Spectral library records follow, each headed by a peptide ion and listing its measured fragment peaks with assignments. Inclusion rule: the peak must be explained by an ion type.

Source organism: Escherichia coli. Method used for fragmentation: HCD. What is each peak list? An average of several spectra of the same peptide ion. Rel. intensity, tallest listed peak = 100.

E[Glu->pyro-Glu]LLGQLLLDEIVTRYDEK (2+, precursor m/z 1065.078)
147.113(12%) "y1"
186.088(13%) "internal GQ"
258.145(26%) "y2-H2O"
276.156(30%) "y2"
338.208(40%) "b3"
395.230(25%) "b4"
523.289(82%) "b5"
636.373(100%) "b6"
710.350(13%) "y5"
749.459(23%) "b7"
811.397(22%) "y6"
896.477(13%) "y15++"
910.465(26%) "y7"
1023.556(17%) "y8"
1056.575(13%) "precursor-NH3++"
1152.593(36%) "y9"
1267.621(62%) "y10"
1380.705(71%) "y11"
1493.790(54%) "y12"
1606.872(25%) "y13"
1854.017(31%) "b16"
Chance of being right: 99%

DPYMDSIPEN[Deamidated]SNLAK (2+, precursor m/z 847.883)
129.102(11%) "y1-H2O"
136.076(100%) "immonium Y"
147.113(10%) "y1"
185.092(26%) "a2"
213.087(32%) "b2"
227.103(10%) "internal PE"
228.134(30%) "internal NL"
233.128(16%) "internal PY-CO"
261.123(17%) "internal PY"
299.171(24%) "internal NLA"
314.208(14%) "y3-NH3"
315.166(10%) "internal SNL"
358.140(12%) "b3-H2O"
376.150(35%) "b3"
507.193(14%) "b4"
532.309(25%) "y5"
647.332(18%) "y6"
691.238(10%) "b6-H2O"
873.435(68%) "y8"
Chance of being right: 95%

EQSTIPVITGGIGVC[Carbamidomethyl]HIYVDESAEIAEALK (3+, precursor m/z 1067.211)
129.103(9%) "y1-H2O"
147.113(10%) "y1"
169.134(20%) "internal PV-CO"
197.129(33%) "internal PV"
240.099(69%) "b2-H2O"
258.109(34%) "b2"
260.198(10%) "y2"
327.131(21%) "b3-H2O"
331.235(18%) "y3"
428.179(58%) "b4-H2O"
446.190(14%) "b4"
460.278(13%) "y4"
525.305(10%) "internal PVITGG"
531.317(21%) "y5"
541.263(24%) "b5-H2O"
644.400(11%) "y6"
1060.555(14%) "y10"
1116.057(12%) "y21++"
1166.581(21%) "y22++"
1175.584(16%) "y11"
1223.124(16%) "y23++"
1274.652(10%) "y12"
1321.186(100%) "y25++"
1437.715(27%) "y13"
1550.800(9%) "y14"
1847.890(10%) "y16"
2003.983(9%) "y18"
Chance of being right: 99%

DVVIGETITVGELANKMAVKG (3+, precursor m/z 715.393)
185.164(25%) "internal VI-CO"
187.107(87%) "a2"
201.123(16%) "internal TV"
213.160(10%) "internal VI"
215.102(100%) "b2"
270.107(8%) "internal GET-H2O"
288.118(12%) "internal GET"
488.253(10%) "y5-NH3"
659.361(11%) "y13++"
747.422(10%) "y7"
818.455(16%) "y8"
859.459(27%) "y17++"
916.001(13%) "y18++"
1060.577(9%) "y10"
1117.600(61%) "y11"
1216.667(20%) "y12"
1317.716(30%) "y13"
Chance of being right: 99%